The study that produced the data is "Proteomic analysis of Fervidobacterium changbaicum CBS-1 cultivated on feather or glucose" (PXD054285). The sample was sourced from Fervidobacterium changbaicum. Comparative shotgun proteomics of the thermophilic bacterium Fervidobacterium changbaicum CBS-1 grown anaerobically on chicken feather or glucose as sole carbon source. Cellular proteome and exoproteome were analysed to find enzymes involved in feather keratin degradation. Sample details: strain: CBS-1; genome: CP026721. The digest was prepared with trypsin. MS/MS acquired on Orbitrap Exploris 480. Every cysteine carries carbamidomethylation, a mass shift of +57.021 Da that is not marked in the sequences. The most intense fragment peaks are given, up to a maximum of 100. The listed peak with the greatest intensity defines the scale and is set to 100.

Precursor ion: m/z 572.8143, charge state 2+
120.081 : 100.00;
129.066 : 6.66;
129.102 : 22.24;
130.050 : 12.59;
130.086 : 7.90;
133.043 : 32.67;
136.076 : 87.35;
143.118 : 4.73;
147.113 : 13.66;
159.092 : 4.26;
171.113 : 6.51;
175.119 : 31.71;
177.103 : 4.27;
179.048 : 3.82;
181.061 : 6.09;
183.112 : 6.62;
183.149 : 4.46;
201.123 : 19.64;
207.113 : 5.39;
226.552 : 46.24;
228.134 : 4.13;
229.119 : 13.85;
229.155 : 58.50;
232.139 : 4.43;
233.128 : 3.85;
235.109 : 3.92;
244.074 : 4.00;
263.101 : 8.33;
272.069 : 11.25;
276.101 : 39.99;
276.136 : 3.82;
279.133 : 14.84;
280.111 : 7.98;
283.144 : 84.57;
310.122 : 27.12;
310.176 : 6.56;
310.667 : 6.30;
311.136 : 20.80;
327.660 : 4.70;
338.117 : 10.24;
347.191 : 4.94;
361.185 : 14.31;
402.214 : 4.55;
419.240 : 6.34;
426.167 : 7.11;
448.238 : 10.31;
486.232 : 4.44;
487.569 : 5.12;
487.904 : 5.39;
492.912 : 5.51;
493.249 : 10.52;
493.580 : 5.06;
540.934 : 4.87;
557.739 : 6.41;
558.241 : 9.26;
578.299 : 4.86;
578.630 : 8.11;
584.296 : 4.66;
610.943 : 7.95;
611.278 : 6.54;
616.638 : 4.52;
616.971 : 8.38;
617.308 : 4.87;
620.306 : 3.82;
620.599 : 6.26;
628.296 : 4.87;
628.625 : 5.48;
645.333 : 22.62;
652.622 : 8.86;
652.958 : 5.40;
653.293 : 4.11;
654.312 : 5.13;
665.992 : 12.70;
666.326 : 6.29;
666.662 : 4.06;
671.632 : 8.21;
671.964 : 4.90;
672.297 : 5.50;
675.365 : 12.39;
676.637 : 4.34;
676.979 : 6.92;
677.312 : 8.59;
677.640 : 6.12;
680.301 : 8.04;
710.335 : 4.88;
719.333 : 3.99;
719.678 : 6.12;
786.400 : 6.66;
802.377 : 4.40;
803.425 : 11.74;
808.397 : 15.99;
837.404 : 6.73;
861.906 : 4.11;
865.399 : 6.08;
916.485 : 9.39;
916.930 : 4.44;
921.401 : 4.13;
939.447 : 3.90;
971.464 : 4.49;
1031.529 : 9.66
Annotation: 129.10 y1-H2O; 130.09 y1-NH3; 147.11 y1; 201.12 a2; 229.12 b2; 347.19 y3; 402.21 y7++; 448.24 y4; 584.30 b5; 675.37 y6; 786.40 y7-NH3; 803.43 y7; 1031.53 y9
Match: LDLQNITAEK
Confidence: 90%
Mods: none
Formula: C49H85N13O18
Calculated mass: 1143.6136 Da
Explained intensity: 12%
Bond coverage: 8 of 9
Measured neutral mass: 1143.614 Da
Stretches of unproven order: A8-E9